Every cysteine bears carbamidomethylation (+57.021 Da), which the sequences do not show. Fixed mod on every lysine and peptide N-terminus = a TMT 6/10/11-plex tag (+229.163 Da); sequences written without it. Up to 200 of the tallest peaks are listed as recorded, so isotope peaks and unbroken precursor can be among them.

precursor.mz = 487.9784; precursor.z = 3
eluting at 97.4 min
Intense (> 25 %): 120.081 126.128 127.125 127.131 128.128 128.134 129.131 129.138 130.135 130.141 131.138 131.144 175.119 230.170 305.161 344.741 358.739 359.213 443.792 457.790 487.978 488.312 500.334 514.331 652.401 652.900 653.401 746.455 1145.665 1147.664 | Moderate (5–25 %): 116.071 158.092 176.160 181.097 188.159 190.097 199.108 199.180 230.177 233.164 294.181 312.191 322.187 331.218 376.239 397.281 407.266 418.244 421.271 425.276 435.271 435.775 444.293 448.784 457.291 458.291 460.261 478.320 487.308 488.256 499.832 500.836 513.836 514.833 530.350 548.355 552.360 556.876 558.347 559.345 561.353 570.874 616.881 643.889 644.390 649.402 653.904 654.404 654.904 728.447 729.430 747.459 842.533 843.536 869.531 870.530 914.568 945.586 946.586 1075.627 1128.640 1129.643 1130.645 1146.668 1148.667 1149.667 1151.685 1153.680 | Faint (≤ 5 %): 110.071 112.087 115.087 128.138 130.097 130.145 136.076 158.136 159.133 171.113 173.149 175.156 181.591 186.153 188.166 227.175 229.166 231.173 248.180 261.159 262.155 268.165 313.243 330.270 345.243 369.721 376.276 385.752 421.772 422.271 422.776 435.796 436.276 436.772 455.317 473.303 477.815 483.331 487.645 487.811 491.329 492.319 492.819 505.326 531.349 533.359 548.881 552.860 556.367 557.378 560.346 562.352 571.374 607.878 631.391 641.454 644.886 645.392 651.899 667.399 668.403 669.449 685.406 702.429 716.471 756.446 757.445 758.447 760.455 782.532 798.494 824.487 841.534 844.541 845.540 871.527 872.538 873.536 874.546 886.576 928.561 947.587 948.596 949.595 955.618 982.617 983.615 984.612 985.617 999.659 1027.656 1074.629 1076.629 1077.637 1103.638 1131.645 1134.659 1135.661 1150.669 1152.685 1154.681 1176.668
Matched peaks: 112.087: imm R-NH3; 120.081: imm F; 126.128: tag reporter; 127.125: tag reporter; 127.131: tag reporter; 128.128: tag reporter; 128.134: tag reporter; 128.138: tag reporter; 129.131: tag reporter; 129.138: tag reporter; 130.135: tag reporter; 130.141: tag reporter; 130.145: tag reporter; 131.138: tag reporter; 131.144: tag reporter; 158.092: y1-NH3+; 171.113: PT-CO internal; 175.119: y1+; 181.097: PT-H2O internal; 199.108: PT internal; 199.180: LI-CO internal; 227.175: LI internal; 230.170: intact tag; 231.173: intact tag isotope; 233.164: IF-CO internal; 261.159: IF internal; 294.181: PTL-H2O internal; 305.161: y2-NH3+; 312.191: PTL internal; 322.187: y2+; 331.218: a1+; 358.739: b2++; 359.213: b1+; 407.266: b3++; 418.244: y3-NH3+; 425.276: PTLI internal; 435.271: y3+; 436.276: y3+ isotope; 448.784: b4-H2O++; 455.317: KP internal; 457.790: b4++; 458.291: b4++ isotope; 487.978: p+++; 488.312: p+++ isotope; 505.326: b5-H2O++; 514.331: b5++; 514.833: b5++ isotope; 548.355: y4+; 552.360: y7++; 552.860: y7++ isotope; 556.367: KPT internal; 570.874: b6++; 571.374: b6++ isotope; 631.391: y5-H2O+; 649.402: y5+; 669.449: KPTL internal; 716.471: b2+; 728.447: y6-H2O+; 729.430: y6-NH3+; 746.455: y6+; 747.459: y6+ isotope; 886.576: a4+; 914.568: b4+; 999.659: a5+; 1027.656: b5+
Leading candidate: EKPTLIFR (almost certain)
Molecular formula: C63[13C]8H118N14[15N]2O16
Error: +0.9 ppm
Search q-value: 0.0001

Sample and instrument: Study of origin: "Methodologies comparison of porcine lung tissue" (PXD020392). Sample organism: Sus scrofa domesticus. Recorded for this sample: material: lung tissue; tmt mix: control and hydrogen sulfide inhalation lung samples; fraction: fraction 4. The digest was prepared with trypsin. Acquisition: HCD on Orbitrap Fusion Lumos.